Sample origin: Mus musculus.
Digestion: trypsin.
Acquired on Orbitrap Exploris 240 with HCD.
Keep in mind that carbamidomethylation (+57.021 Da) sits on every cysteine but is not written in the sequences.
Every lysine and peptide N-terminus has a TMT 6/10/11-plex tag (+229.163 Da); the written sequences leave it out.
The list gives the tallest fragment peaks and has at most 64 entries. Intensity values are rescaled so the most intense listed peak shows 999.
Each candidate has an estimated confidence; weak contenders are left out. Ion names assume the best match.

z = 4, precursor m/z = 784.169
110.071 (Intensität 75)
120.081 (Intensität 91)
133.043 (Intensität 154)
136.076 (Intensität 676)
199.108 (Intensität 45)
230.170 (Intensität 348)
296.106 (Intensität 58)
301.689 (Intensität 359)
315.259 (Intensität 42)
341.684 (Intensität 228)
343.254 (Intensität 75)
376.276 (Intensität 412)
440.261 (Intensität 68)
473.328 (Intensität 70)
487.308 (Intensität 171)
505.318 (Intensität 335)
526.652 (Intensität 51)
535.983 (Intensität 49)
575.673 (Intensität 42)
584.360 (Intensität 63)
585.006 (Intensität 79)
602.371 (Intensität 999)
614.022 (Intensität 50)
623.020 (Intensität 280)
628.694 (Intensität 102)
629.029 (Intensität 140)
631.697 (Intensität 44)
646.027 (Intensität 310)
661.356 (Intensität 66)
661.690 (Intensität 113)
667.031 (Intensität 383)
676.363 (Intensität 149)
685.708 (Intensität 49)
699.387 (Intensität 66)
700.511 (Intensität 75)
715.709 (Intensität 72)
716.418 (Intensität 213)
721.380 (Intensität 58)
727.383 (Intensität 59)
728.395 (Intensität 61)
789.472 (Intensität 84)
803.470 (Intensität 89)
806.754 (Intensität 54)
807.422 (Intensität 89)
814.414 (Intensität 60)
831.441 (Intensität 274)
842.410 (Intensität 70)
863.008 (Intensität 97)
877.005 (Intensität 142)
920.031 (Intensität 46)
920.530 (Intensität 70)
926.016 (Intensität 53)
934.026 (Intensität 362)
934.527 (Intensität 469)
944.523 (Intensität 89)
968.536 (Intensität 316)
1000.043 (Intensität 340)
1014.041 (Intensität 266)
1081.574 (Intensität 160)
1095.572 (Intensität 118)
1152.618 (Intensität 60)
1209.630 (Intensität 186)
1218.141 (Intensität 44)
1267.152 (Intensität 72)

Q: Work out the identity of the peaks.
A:
376.276 → y1
505.318 → y2
602.371 → y3
301.689 → y3^2
716.418 → y4
831.441 → y5
944.523 → y6
343.254 → b1
700.511 → b2
803.470 → b9^2
535.983 → b9^3
877.005 → b10^2
585.006 → b10^3
934.026 → b11^2
623.020 → b11^3
1014.041 → b12^2
676.363 → b12^3
1095.572 → b13^2
1209.630 → b15^2
806.754 → b15^3
487.308 → y2-H2O
584.360 → y3-H2O
699.387 → y4-NH3
814.414 → y5-NH3
315.259 → a1
199.108 → int PT
120.081 → immonium F
133.043 → immonium C(cam)
136.076 → immonium Y
230.170 → cleaved tag
934.527 → b11^2+i

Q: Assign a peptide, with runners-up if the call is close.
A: IKPTRPFCFFNCYLDNPEK (secure)

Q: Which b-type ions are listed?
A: b1, b2, b9, b10, b11, b12, b13 and b15.

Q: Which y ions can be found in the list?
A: y1, y2, y3, y4, y5 and y6.

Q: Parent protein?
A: Acyl-coenzyme A synthetase ACSM5, mitochondrial (Acsm5, Q8BGA8), residues 422 to 440.

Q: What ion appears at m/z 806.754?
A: mz=806.754; ion=b15^3; description=the first 15 residues (IKPTRPFCFFNCYLD), charge 3+